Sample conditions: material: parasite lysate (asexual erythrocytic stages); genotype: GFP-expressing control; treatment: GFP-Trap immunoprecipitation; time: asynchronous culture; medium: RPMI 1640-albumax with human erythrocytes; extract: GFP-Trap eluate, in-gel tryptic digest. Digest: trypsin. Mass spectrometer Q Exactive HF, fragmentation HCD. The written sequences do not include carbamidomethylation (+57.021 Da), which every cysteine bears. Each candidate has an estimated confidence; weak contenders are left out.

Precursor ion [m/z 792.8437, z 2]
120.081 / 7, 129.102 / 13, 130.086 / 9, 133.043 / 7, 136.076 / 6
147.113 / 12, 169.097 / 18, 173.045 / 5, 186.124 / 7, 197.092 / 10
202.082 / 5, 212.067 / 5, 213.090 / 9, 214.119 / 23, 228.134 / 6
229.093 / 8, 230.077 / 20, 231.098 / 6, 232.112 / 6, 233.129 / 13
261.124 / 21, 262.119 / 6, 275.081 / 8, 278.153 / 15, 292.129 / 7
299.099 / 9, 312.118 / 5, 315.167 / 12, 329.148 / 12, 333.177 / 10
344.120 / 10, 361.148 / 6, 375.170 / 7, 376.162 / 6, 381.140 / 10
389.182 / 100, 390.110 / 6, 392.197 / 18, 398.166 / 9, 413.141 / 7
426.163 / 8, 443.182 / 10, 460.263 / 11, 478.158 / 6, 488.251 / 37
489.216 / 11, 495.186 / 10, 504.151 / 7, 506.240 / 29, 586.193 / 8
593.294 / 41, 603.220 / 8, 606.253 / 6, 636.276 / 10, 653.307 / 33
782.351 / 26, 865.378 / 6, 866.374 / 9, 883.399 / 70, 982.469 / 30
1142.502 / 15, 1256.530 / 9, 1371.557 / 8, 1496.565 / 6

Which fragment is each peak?
mz,ion
147.113,y1 +K
278.153,y2 +M
392.197,y3 +N
506.240,y4 +N
653.307,y5 +F
782.351,y6 +E
883.399,y7 +T
982.469,y8 +V
1142.502,y9 +C
1256.530,y10 +N
1371.557,y11 +D
214.119,b2 +VN
329.148,b3 +D
603.220,b5 +NC
129.102,y1-18
130.086,y1-17
261.124,y2-17
375.170,y3-17
489.216,y4-17
636.276,y5-17
866.374,y7-17
197.092,b2-17
312.118,b3-17
426.163,b4-17
586.193,b5-17
186.124,a2
202.082,int ND-28
229.093,int NN
230.077,int ND
231.098,int TE
262.119,int FN
275.081,int NC
344.120,int NDN
376.162,int FNN
390.110,int DNC
504.151,int NDNC
120.081,Imm-F
133.043,Imm-C(cam)

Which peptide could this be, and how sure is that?
VNDNCVTEFNNMK, confident